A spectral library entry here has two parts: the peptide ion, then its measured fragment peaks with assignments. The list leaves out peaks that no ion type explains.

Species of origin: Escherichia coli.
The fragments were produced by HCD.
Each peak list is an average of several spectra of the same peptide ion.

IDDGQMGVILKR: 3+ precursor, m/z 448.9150
101.072,28 (Q immonium)
104.053,26 (M immonium)
112.087,8 (R-NH3 immonium)
158.093,8 (y_1-NH3)
175.120,66 (y_1)
201.124,95 (a_2)
229.119,27 (b_2)
288.083,9 (internal DDG)
301.115,23 (internal DGQ)
303.214,16 (y_2)
408.761,11 (y_7++)
416.143,17 (internal DDGQ)
416.299,32 (y_3)
464.280,13 (y_8-NH3++)
492.789,8 (y_9-NH3++)
501.302,21 (y_9++)
529.384,51 (y_4)
558.816,16 (y_10++)
607.323,6 (y_11-H2O++)
616.329,27 (y_11++)
628.453,17 (y_5)
685.474,100 (y_6)
816.515,70 (y_7)
Est. probability: 0.99